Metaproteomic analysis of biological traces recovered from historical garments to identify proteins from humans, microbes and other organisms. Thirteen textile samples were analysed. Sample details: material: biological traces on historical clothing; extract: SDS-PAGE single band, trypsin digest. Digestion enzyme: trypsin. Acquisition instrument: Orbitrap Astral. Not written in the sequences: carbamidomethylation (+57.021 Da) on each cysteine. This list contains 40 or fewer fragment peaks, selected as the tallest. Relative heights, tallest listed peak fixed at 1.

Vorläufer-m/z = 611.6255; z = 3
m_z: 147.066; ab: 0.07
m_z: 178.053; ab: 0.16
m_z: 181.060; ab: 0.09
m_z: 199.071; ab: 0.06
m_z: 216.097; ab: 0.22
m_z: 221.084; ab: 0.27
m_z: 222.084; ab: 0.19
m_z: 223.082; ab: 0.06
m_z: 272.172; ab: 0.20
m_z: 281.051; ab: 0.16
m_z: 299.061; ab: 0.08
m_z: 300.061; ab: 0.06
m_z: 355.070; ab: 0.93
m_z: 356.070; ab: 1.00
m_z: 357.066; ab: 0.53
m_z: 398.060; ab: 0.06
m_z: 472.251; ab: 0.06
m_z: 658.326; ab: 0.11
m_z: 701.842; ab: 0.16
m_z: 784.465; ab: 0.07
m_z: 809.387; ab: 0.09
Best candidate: SQSQSTEDADLAKAEPR, probable, 90%
Chemical formula: C73H121N23O32; Monoisotopic mass: 1831.8548 Da; Share of listed intensity explained: 21%; Measured neutral mass: 1831.855 Da
Identified fragments:
- b2, 216.10
- y2, 272.17
- y13^2, 701.84
- y12^2, 658.33
- y15^2, 809.39
- y7, 784.47
- y4, 472.25
- b2-NH3, 199.07